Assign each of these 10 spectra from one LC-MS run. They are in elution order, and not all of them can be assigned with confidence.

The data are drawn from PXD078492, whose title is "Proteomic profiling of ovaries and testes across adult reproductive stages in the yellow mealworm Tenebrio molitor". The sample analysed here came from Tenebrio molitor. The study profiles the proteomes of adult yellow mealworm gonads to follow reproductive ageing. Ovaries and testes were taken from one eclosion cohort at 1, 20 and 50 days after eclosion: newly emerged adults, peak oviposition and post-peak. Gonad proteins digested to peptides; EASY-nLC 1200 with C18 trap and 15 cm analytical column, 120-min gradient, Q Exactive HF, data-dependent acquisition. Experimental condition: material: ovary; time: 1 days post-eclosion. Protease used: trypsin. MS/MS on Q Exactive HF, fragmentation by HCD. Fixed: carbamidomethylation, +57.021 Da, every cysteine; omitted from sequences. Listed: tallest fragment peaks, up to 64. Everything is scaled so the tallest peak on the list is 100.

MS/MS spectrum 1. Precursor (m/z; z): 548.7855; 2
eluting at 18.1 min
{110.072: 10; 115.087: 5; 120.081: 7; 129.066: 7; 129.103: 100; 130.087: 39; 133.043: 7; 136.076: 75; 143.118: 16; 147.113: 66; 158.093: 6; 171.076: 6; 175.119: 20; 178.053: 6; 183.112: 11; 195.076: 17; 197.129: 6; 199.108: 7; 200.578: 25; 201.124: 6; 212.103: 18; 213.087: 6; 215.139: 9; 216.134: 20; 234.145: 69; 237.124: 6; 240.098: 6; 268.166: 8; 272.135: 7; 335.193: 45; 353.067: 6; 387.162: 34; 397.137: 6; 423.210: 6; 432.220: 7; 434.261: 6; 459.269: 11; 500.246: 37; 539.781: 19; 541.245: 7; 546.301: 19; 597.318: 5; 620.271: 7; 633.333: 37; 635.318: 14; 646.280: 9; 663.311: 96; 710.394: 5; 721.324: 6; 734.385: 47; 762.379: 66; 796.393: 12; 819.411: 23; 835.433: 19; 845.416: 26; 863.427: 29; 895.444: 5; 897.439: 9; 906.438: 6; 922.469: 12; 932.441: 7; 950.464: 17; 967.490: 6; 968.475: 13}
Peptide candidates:
- RDDLYVTSK - 99%
Calculated monoisotopic mass: 1095.5560 Da; Intensity explained: 70%; Bond coverage: 7 of 8; Precursor neutral mass: 1095.556 Da
Assignments:
{110.072: 10 <?>; 115.087: 5 <?>; 120.081: 7 <?>; 129.066: 7 <?>; 129.103: 100 <y1-H2O>; 130.087: 39 <y1-NH3>; 133.043: 7 <?>; 136.076: 75 <Y immonium>; 143.118: 16 <?>; 147.113: 66 <y1>; 158.093: 6 <?>; 171.076: 6 <?>; 175.119: 20 <?>; 178.053: 6 <?>; 183.112: 11 <internal-VT-H2O>; 195.076: 17 <?>; 197.129: 6 <?>; 199.108: 7 <?>; 200.578: 25 <?>; 201.124: 6 <internal-VT>; 212.103: 18 <?>; 213.087: 6 <?>; 215.139: 9 <?>; 216.134: 20 <y2-H2O>; 234.145: 69 <y2>; 237.124: 6 <?>; 240.098: 6 <?>; 268.166: 8 <?>; 272.135: 7 <b2>; 335.193: 45 <y3>; 353.067: 6 <?>; 387.162: 34 <b3>; 397.137: 6 <?>; 423.210: 6 <b7-H2O(2+)>; 432.220: 7 <b7(2+)>; 434.261: 6 <y4>; 459.269: 11 <?>; 500.246: 37 <b4>; 539.781: 19 <prec-H2O(2+)>; 541.245: 7 <?>; 546.301: 19 <?>; 597.318: 5 <?>; 620.271: 7 <?>; 633.333: 37 <?>; 635.318: 14 <a5>; 646.280: 9 <b5-NH3>; 663.311: 96 <b5>; 710.394: 5 <?>; 721.324: 6 <?>; 734.385: 47 <a6>; 762.379: 66 <b6>; 796.393: 12 <?>; 819.411: 23 <?>; 835.433: 19 <a7>; 845.416: 26 <b7-H2O>; 863.427: 29 <b7>; 895.444: 5 <?>; 897.439: 9 <?>; 906.438: 6 <?>; 922.469: 12 <a8>; 932.441: 7 <b8-H2O>; 950.464: 17 <b8>; 967.490: 6 <?>; 968.475: 13 <?>}

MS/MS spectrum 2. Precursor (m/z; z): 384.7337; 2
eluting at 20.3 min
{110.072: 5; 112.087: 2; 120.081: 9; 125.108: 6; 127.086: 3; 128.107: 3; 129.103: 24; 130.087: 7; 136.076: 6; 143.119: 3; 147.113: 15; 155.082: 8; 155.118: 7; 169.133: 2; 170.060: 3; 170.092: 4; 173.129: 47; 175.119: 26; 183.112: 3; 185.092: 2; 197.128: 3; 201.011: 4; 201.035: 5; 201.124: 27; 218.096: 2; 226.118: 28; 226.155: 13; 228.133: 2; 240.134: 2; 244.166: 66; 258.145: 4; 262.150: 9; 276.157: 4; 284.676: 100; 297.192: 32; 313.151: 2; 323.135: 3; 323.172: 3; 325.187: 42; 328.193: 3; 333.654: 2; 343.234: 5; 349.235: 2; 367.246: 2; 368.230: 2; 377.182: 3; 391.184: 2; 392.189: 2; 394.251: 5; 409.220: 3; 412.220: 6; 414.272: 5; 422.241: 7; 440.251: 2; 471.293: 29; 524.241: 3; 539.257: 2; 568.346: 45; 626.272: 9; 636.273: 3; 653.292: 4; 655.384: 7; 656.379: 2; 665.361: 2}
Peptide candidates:
- LSPGAVPK - 99%
Calculated monoisotopic mass: 767.4541 Da; Intensity explained: 72%; Bond coverage: 7 of 7; Precursor neutral mass: 767.453 Da
Assignments:
{110.072: 5 <?>; 112.087: 2 <?>; 120.081: 9 <?>; 125.108: 6 <?>; 127.086: 3 <internal-PG-CO>; 128.107: 3 <?>; 129.103: 24 <y1-H2O>; 130.087: 7 <y1-NH3>; 136.076: 6 <?>; 143.119: 3 <?>; 147.113: 15 <y1>; 155.082: 8 <internal-PG>; 155.118: 7 <?>; 169.133: 2 <internal-VP-CO>; 170.060: 3 <?>; 170.092: 4 <?>; 173.129: 47 <a2>; 175.119: 26 <?>; 183.112: 3 <b2-H2O>; 185.092: 2 <internal-SP>; 197.128: 3 <internal-VP>; 201.011: 4 <?>; 201.035: 5 <?>; 201.124: 27 <b2>; 218.096: 2 <?>; 226.118: 28 <internal-PGA>; 226.155: 13 <y2-H2O>; 228.133: 2 <internal-GAV>; 240.134: 2 <?>; 244.166: 66 <y2>; 258.145: 4 <?>; 262.150: 9 <?>; 276.157: 4 <?>; 284.676: 100 <y6(2+)>; 297.192: 32 <?>; 313.151: 2 <internal-SPGA>; 323.135: 3 <?>; 323.172: 3 <?>; 325.187: 42 <internal-PGAV>; 328.193: 3 <y7(2+)>; 333.654: 2 <?>; 343.234: 5 <y3>; 349.235: 2 <?>; 367.246: 2 <?>; 368.230: 2 <?>; 377.182: 3 <?>; 391.184: 2 <?>; 392.189: 2 <?>; 394.251: 5 <?>; 409.220: 3 <?>; 412.220: 6 <?>; 414.272: 5 <y4>; 422.241: 7 <internal-PGAVP>; 440.251: 2 <?>; 471.293: 29 <y5>; 524.241: 3 <?>; 539.257: 2 <?>; 568.346: 45 <y6>; 626.272: 9 <?>; 636.273: 3 <?>; 653.292: 4 <?>; 655.384: 7 <y7>; 656.379: 2 <?>; 665.361: 2 <?>}

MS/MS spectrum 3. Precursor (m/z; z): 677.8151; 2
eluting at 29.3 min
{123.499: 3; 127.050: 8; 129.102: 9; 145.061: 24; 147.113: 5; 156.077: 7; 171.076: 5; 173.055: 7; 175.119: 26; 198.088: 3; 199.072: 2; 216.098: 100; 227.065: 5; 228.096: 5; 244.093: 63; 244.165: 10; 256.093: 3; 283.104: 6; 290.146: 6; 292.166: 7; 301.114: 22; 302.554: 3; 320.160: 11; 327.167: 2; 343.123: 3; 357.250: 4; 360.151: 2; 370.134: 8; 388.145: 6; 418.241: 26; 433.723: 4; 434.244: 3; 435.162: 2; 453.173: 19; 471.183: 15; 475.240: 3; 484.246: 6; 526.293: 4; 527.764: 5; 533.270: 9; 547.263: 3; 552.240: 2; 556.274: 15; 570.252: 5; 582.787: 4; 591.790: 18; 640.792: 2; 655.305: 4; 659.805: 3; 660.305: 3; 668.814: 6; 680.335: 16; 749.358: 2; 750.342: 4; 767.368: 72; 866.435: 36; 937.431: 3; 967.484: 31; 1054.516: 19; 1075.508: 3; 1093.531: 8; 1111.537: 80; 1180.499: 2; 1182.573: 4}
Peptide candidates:
- GDQSTSAITMTSR - 50%
Precursor neutral mass: 1353.616 Da
Assignments:
{123.499: 3 <?>; 127.050: 8 <?>; 129.102: 9 <?>; 145.061: 24 <a2>; 147.113: 5 <?>; 156.077: 7 <?>; 171.076: 5 <?>; 173.055: 7 <b2>; 175.119: 26 <y1>; 198.088: 3 <?>; 199.072: 2 <?>; 216.098: 100 <?>; 227.065: 5 <?>; 228.096: 5 <?>; 244.093: 63 <?>; 244.165: 10 <?>; 256.093: 3 <?>; 283.104: 6 <b3-H2O>; 290.146: 6 <?>; 292.166: 7 <?>; 301.114: 22 <b3>; 302.554: 3 <?>; 320.160: 11 <?>; 327.167: 2 <?>; 343.123: 3 <?>; 357.250: 4 <?>; 360.151: 2 <a4>; 370.134: 8 <b4-H2O>; 388.145: 6 <b4>; 418.241: 26 <?>; 433.723: 4 <y8(2+)>; 434.244: 3 <?>; 435.162: 2 <?>; 453.173: 19 <?>; 471.183: 15 <b5-H2O>; 475.240: 3 <y9-H2O(2+)>; 484.246: 6 <y9(2+)>; 526.293: 4 <?>; 527.764: 5 <y10(2+)>; 533.270: 9 <?>; 547.263: 3 <?>; 552.240: 2 <?>; 556.274: 15 <?>; 570.252: 5 <?>; 582.787: 4 <y11-H2O(2+)>; 591.790: 18 <y11(2+)>; 640.792: 2 <y12-NH3(2+)>; 655.305: 4 <?>; 659.805: 3 <?>; 660.305: 3 <?>; 668.814: 6 <prec-H2O(2+)>; 680.335: 16 <?>; 749.358: 2 <?>; 750.342: 4 <?>; 767.368: 72 <?>; 866.435: 36 <y8>; 937.431: 3 <?>; 967.484: 31 <y9>; 1054.516: 19 <y10>; 1075.508: 3 <?>; 1093.531: 8 <?>; 1111.537: 80 <?>; 1180.499: 2 <?>; 1182.573: 4 <y11>}

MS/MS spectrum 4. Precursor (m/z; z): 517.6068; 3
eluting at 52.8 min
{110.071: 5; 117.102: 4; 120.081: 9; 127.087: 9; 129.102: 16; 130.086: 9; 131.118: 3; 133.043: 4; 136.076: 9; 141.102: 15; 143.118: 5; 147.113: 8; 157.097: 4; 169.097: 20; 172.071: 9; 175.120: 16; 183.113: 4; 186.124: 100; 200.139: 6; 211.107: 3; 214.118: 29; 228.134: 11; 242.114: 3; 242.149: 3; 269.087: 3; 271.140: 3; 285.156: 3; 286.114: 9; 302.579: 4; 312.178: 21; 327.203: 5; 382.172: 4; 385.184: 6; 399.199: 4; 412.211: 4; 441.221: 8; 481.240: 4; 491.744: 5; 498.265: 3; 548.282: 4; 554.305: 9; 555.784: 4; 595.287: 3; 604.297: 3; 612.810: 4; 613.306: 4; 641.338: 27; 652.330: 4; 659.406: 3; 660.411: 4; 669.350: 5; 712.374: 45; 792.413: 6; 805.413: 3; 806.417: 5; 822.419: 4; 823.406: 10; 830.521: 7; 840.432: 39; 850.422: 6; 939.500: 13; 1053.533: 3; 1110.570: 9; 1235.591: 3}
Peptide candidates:
- NVLNGNVQASLEHR - 99%
Calculated monoisotopic mass: 1549.7961 Da; Intensity explained: 68%; Bond coverage: 12 of 13; Precursor neutral mass: 1549.799 Da
Assignments:
{110.071: 5 <H immonium>; 117.102: 4 <?>; 120.081: 9 <?>; 127.087: 9 <?>; 129.102: 16 <?>; 130.086: 9 <?>; 131.118: 3 <?>; 133.043: 4 <?>; 136.076: 9 <?>; 141.102: 15 <?>; 143.118: 5 <?>; 147.113: 8 <?>; 157.097: 4 <?>; 169.097: 20 <?>; 172.071: 9 <internal-NG>; 175.120: 16 <y1>; 183.113: 4 <?>; 186.124: 100 <a2>; 200.139: 6 <internal-LN-CO>; 211.107: 3 <?>; 214.118: 29 <b2>; 228.134: 11 <internal-LN>; 242.114: 3 <?>; 242.149: 3 <?>; 269.087: 3 <?>; 271.140: 3 <internal-GNV>; 285.156: 3 <internal-LNG>; 286.114: 9 <internal-NGN>; 302.579: 4 <?>; 312.178: 21 <y2>; 327.203: 5 <b3>; 382.172: 4 <?>; 385.184: 6 <internal-NGNV>; 399.199: 4 <internal-LNGN>; 412.211: 4 <y7-NH3(2+)>; 441.221: 8 <y3>; 481.240: 4 <b5-NH3>; 491.744: 5 <?>; 498.265: 3 <b5>; 548.282: 4 <?>; 554.305: 9 <y4>; 555.784: 4 <y10(2+)>; 595.287: 3 <b6-NH3>; 604.297: 3 <y11-NH3(2+)>; 612.810: 4 <y11(2+)>; 613.306: 4 <y11(2+)+i>; 641.338: 27 <y5>; 652.330: 4 <?>; 659.406: 3 <?>; 660.411: 4 <?>; 669.350: 5 <y12(2+)>; 712.374: 45 <y6>; 792.413: 6 <?>; 805.413: 3 <?>; 806.417: 5 <?>; 822.419: 4 <b8-NH3>; 823.406: 10 <y7-NH3>; 830.521: 7 <?>; 840.432: 39 <y7>; 850.422: 6 <?>; 939.500: 13 <y8>; 1053.533: 3 <y9>; 1110.570: 9 <?>; 1235.591: 3 <?>}

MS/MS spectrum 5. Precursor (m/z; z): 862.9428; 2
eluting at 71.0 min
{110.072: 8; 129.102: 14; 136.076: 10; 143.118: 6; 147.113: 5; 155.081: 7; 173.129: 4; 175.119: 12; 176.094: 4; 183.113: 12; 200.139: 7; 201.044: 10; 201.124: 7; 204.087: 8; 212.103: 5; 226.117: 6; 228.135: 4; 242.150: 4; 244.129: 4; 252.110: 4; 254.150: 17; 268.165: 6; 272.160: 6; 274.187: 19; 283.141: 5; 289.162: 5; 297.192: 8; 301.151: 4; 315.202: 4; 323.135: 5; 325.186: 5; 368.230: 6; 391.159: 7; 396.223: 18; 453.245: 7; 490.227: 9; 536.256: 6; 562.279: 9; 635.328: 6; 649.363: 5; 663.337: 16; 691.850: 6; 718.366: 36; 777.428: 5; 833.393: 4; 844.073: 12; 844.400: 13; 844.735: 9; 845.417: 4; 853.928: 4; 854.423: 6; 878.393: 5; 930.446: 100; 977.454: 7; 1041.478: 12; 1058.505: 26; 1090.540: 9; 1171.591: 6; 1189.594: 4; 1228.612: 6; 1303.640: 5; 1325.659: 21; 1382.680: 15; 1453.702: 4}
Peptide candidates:
- VTAAGPGLQPDGVCINR - 99%
Calculated monoisotopic mass: 1723.8676 Da; Intensity explained: 66%; Bond coverage: 13 of 16; Precursor neutral mass: 1723.871 Da
Assignments:
{110.072: 8 <?>; 129.102: 14 <?>; 136.076: 10 <?>; 143.118: 6 <?>; 147.113: 5 <?>; 155.081: 7 <internal-GP>; 173.129: 4 <a2>; 175.119: 12 <y1>; 176.094: 4 <?>; 183.113: 12 <b2-H2O>; 200.139: 7 <internal-IN-CO>; 201.044: 10 <?>; 201.124: 7 <b2>; 204.087: 8 <?>; 212.103: 5 <internal-GPG>; 226.117: 6 <internal-QP>; 228.135: 4 <internal-IN>; 242.150: 4 <internal-LQ>; 244.129: 4 <internal-TAA>; 252.110: 4 <?>; 254.150: 17 <b3-H2O>; 268.165: 6 <internal-PGL>; 272.160: 6 <b3>; 274.187: 19 <?>; 283.141: 5 <internal-AGPG>; 289.162: 5 <y2>; 297.192: 8 <?>; 301.151: 4 <internal-TAAG>; 315.202: 4 <?>; 323.135: 5 <?>; 325.186: 5 <b4-H2O>; 368.230: 6 <?>; 391.159: 7 <?>; 396.223: 18 <internal-PGLQ>; 453.245: 7 <?>; 490.227: 9 <?>; 536.256: 6 <?>; 562.279: 9 <y4>; 635.328: 6 <?>; 649.363: 5 <b8-H2O>; 663.337: 16 <y12(2+)>; 691.850: 6 <y13(2+)>; 718.366: 36 <y6>; 777.428: 5 <b9-H2O>; 833.393: 4 <y7>; 844.073: 12 <?>; 844.400: 13 <?>; 844.735: 9 <?>; 845.417: 4 <?>; 853.928: 4 <prec-H2O(2+)>; 854.423: 6 <prec-NH3(2+)>; 878.393: 5 <?>; 930.446: 100 <y8>; 977.454: 7 <?>; 1041.478: 12 <y9-NH3>; 1058.505: 26 <y9>; 1090.540: 9 <?>; 1171.591: 6 <y10>; 1189.594: 4 <?>; 1228.612: 6 <y11>; 1303.640: 5 <?>; 1325.659: 21 <y12>; 1382.680: 15 <y13>; 1453.702: 4 <y14>}

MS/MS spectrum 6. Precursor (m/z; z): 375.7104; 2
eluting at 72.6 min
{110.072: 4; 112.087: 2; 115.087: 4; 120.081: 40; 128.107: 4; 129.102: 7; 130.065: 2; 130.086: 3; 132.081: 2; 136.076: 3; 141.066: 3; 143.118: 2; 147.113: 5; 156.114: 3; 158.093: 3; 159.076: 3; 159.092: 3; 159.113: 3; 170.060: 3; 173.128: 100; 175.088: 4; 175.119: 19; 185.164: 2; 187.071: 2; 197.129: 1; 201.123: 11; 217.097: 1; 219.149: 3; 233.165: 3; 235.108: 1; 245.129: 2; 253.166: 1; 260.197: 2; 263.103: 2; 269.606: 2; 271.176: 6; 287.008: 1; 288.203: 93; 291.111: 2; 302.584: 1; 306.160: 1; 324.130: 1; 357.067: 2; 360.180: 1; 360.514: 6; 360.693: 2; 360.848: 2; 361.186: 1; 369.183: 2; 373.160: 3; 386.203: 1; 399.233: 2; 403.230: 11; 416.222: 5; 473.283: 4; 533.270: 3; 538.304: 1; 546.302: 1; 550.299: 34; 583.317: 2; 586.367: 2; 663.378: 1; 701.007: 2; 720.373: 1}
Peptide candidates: no reliable match
Precursor neutral mass: 749.406 Da

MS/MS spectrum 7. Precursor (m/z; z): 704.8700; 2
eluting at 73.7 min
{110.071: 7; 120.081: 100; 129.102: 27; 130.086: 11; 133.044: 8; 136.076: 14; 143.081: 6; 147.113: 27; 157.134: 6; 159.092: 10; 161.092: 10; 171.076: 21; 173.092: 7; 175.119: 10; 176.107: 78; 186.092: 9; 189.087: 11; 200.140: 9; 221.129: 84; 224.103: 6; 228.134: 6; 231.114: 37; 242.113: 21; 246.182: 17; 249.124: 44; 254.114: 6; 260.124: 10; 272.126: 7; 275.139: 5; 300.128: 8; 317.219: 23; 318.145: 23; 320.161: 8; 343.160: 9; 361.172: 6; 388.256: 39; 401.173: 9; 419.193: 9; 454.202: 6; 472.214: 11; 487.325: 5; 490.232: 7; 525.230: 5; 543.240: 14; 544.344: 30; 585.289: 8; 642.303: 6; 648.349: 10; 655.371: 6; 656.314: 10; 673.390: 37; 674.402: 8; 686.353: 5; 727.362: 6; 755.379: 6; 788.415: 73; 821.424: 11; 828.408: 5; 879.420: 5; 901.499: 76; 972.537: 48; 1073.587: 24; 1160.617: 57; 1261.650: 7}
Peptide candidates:
- FTSTALDEGVAAVK - 99%
Calculated monoisotopic mass: 1407.7246 Da; Intensity explained: 73%; Bond coverage: 12 of 13; Precursor neutral mass: 1407.725 Da
Assignments:
{110.071: 7 <?>; 120.081: 100 <F immonium>; 129.102: 27 <y1-H2O>; 130.086: 11 <y1-NH3>; 133.044: 8 <?>; 136.076: 14 <?>; 143.081: 6 <internal-AA>; 147.113: 27 <y1>; 157.134: 6 <?>; 159.092: 10 <?>; 161.092: 10 <internal-TS-CO>; 171.076: 21 <internal-TS-H2O>; 173.092: 7 <internal-TA>; 175.119: 10 <?>; 176.107: 78 <?>; 186.092: 9 <?>; 189.087: 11 <internal-TS>; 200.140: 9 <?>; 221.129: 84 <a2>; 224.103: 6 <?>; 228.134: 6 <internal-GVA>; 231.114: 37 <b2-H2O>; 242.113: 21 <internal-STA-H2O>; 246.182: 17 <y2>; 249.124: 44 <b2>; 254.114: 6 <?>; 260.124: 10 <internal-STA>; 272.126: 7 <?>; 275.139: 5 <?>; 300.128: 8 <?>; 317.219: 23 <y3>; 318.145: 23 <b3-H2O>; 320.161: 8 <?>; 343.160: 9 <?>; 361.172: 6 <internal-TSTA>; 388.256: 39 <y4>; 401.173: 9 <?>; 419.193: 9 <b4-H2O>; 454.202: 6 <?>; 472.214: 11 <?>; 487.325: 5 <y5>; 490.232: 7 <b5-H2O>; 525.230: 5 <?>; 543.240: 14 <?>; 544.344: 30 <y6>; 585.289: 8 <?>; 642.303: 6 <?>; 648.349: 10 <?>; 655.371: 6 <y7-H2O>; 656.314: 10 <?>; 673.390: 37 <y7>; 674.402: 8 <?>; 686.353: 5 <?>; 727.362: 6 <?>; 755.379: 6 <?>; 788.415: 73 <y8>; 821.424: 11 <?>; 828.408: 5 <?>; 879.420: 5 <?>; 901.499: 76 <y9>; 972.537: 48 <y10>; 1073.587: 24 <y11>; 1160.617: 57 <y12>; 1261.650: 7 <?>}

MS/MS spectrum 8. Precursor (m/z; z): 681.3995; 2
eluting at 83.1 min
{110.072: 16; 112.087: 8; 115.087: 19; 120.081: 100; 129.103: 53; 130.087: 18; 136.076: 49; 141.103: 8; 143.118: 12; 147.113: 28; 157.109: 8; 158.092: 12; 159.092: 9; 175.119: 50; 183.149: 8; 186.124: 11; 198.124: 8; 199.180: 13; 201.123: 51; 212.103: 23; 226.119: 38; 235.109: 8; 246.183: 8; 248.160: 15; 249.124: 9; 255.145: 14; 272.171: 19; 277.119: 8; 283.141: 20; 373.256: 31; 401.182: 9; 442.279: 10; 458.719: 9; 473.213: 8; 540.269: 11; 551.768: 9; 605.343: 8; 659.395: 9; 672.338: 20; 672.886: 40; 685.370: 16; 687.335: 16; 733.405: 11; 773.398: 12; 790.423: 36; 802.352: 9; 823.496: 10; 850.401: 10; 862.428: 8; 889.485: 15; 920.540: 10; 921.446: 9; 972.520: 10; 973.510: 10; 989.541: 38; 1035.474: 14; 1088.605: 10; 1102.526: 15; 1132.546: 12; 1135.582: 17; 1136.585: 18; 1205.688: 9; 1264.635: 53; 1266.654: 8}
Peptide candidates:
- RLFGVSTLDVVR - 90%
Calculated monoisotopic mass: 1360.7827 Da; Intensity explained: 27%; Bond coverage: 4 of 11; Precursor neutral mass: 1360.784 Da
Assignments:
{110.072: 16 <?>; 112.087: 8 <R-NH3 immonium>; 115.087: 19 <?>; 120.081: 100 <F immonium>; 129.103: 53 <?>; 130.087: 18 <?>; 136.076: 49 <?>; 141.103: 8 <?>; 143.118: 12 <?>; 147.113: 28 <?>; 157.109: 8 <y1-H2O>; 158.092: 12 <y1-NH3>; 159.092: 9 <?>; 175.119: 50 <y1>; 183.149: 8 <?>; 186.124: 11 <?>; 198.124: 8 <?>; 199.180: 13 <?>; 201.123: 51 <?>; 212.103: 23 <?>; 226.119: 38 <?>; 235.109: 8 <?>; 246.183: 8 <?>; 248.160: 15 <?>; 249.124: 9 <?>; 255.145: 14 <?>; 272.171: 19 <?>; 277.119: 8 <?>; 283.141: 20 <?>; 373.256: 31 <y3>; 401.182: 9 <?>; 442.279: 10 <?>; 458.719: 9 <?>; 473.213: 8 <?>; 540.269: 11 <?>; 551.768: 9 <?>; 605.343: 8 <?>; 659.395: 9 <?>; 672.338: 20 <?>; 672.886: 40 <prec-NH3(2+)>; 685.370: 16 <?>; 687.335: 16 <?>; 733.405: 11 <?>; 773.398: 12 <?>; 790.423: 36 <?>; 802.352: 9 <?>; 823.496: 10 <?>; 850.401: 10 <?>; 862.428: 8 <?>; 889.485: 15 <?>; 920.540: 10 <?>; 921.446: 9 <?>; 972.520: 10 <b9-NH3>; 973.510: 10 <?>; 989.541: 38 <b9>; 1035.474: 14 <?>; 1088.605: 10 <b10>; 1102.526: 15 <?>; 1132.546: 12 <?>; 1135.582: 17 <?>; 1136.585: 18 <?>; 1205.688: 9 <y11>; 1264.635: 53 <?>; 1266.654: 8 <?>}

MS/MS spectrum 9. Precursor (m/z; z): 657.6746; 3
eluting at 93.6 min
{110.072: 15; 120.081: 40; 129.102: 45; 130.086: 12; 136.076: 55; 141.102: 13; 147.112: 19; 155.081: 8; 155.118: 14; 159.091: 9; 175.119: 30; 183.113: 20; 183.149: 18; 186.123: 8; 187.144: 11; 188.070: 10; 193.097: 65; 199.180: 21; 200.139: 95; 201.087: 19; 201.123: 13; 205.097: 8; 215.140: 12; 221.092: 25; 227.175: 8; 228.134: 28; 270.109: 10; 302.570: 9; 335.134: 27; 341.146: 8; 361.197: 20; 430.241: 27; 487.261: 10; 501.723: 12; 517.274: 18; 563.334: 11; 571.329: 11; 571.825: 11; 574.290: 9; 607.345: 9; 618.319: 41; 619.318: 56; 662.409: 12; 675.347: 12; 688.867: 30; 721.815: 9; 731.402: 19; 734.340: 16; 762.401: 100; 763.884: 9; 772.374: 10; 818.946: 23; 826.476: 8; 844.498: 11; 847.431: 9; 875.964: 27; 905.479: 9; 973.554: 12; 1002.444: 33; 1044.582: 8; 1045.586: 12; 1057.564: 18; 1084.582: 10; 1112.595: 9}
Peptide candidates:
- GYNIFYRPIIDGTTNAR - 99%
Calculated monoisotopic mass: 1970.0010 Da; Intensity explained: 51%; Bond coverage: 9 of 16; Precursor neutral mass: 1970.002 Da
Assignments:
{110.072: 15 <?>; 120.081: 40 <F immonium>; 129.102: 45 <?>; 130.086: 12 <?>; 136.076: 55 <Y immonium>; 141.102: 13 <?>; 147.112: 19 <?>; 155.081: 8 <?>; 155.118: 14 <?>; 159.091: 9 <?>; 175.119: 30 <y1>; 183.113: 20 <?>; 183.149: 18 <?>; 186.123: 8 <?>; 187.144: 11 <?>; 188.070: 10 <?>; 193.097: 65 <a2>; 199.180: 21 <internal-II-CO>; 200.139: 95 <internal-NI-CO>; 201.087: 19 <?>; 201.123: 13 <?>; 205.097: 8 <?>; 215.140: 12 <?>; 221.092: 25 <b2>; 227.175: 8 <internal-II>; 228.134: 28 <internal-NI>; 270.109: 10 <?>; 302.570: 9 <?>; 335.134: 27 <b3>; 341.146: 8 <?>; 361.197: 20 <?>; 430.241: 27 <?>; 487.261: 10 <?>; 501.723: 12 <?>; 517.274: 18 <?>; 563.334: 11 <?>; 571.329: 11 <?>; 571.825: 11 <?>; 574.290: 9 <?>; 607.345: 9 <?>; 618.319: 41 <?>; 619.318: 56 <y6>; 662.409: 12 <?>; 675.347: 12 <?>; 688.867: 30 <y12(2+)>; 721.815: 9 <?>; 731.402: 19 <?>; 734.340: 16 <y7>; 762.401: 100 <y13(2+)>; 763.884: 9 <?>; 772.374: 10 <?>; 818.946: 23 <y14(2+)>; 826.476: 8 <?>; 844.498: 11 <?>; 847.431: 9 <y8>; 875.964: 27 <y15(2+)>; 905.479: 9 <?>; 973.554: 12 <?>; 1002.444: 33 <?>; 1044.582: 8 <?>; 1045.586: 12 <?>; 1057.564: 18 <y10>; 1084.582: 10 <?>; 1112.595: 9 <?>}

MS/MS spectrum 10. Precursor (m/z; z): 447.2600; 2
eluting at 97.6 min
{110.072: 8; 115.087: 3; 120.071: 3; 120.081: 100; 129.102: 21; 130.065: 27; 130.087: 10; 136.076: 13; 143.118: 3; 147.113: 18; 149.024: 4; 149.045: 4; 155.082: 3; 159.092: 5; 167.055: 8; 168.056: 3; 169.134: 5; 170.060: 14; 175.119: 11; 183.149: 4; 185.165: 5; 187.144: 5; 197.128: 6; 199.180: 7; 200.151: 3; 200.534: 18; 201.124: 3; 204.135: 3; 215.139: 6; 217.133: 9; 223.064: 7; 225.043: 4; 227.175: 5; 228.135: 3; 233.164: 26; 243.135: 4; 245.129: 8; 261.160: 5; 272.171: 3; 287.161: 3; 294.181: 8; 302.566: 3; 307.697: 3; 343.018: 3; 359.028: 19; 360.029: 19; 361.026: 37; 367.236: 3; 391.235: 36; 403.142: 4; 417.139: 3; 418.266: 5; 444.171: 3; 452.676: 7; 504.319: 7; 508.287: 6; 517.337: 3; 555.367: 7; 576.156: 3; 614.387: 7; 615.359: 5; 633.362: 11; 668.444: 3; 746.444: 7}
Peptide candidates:
- FLELPFK - 95%
Calculated monoisotopic mass: 892.5058 Da; Intensity explained: 41%; Bond coverage: 6 of 6; Precursor neutral mass: 892.505 Da
Assignments:
{110.072: 8 <?>; 115.087: 3 <?>; 120.071: 3 <?>; 120.081: 100 <F immonium>; 129.102: 21 <y1-H2O>; 130.065: 27 <?>; 130.087: 10 <y1-NH3>; 136.076: 13 <?>; 143.118: 3 <?>; 147.113: 18 <y1>; 149.024: 4 <?>; 149.045: 4 <?>; 155.082: 3 <?>; 159.092: 5 <?>; 167.055: 8 <?>; 168.056: 3 <?>; 169.134: 5 <?>; 170.060: 14 <?>; 175.119: 11 <?>; 183.149: 4 <?>; 185.165: 5 <?>; 187.144: 5 <?>; 197.128: 6 <?>; 199.180: 7 <?>; 200.151: 3 <?>; 200.534: 18 <?>; 201.124: 3 <?>; 204.135: 3 <?>; 215.139: 6 <?>; 217.133: 9 <?>; 223.064: 7 <?>; 225.043: 4 <?>; 227.175: 5 <?>; 228.135: 3 <?>; 233.164: 26 <a2>; 243.135: 4 <?>; 245.129: 8 <?>; 261.160: 5 <b2>; 272.171: 3 <?>; 287.161: 3 <?>; 294.181: 8 <y2>; 302.566: 3 <?>; 307.697: 3 <?>; 343.018: 3 <?>; 359.028: 19 <?>; 360.029: 19 <?>; 361.026: 37 <?>; 367.236: 3 <?>; 391.235: 36 <y3>; 403.142: 4 <?>; 417.139: 3 <?>; 418.266: 5 <?>; 444.171: 3 <?>; 452.676: 7 <?>; 504.319: 7 <y4>; 508.287: 6 <?>; 517.337: 3 <?>; 555.367: 7 <?>; 576.156: 3 <?>; 614.387: 7 <?>; 615.359: 5 <?>; 633.362: 11 <y5>; 668.444: 3 <?>; 746.444: 7 <y6>}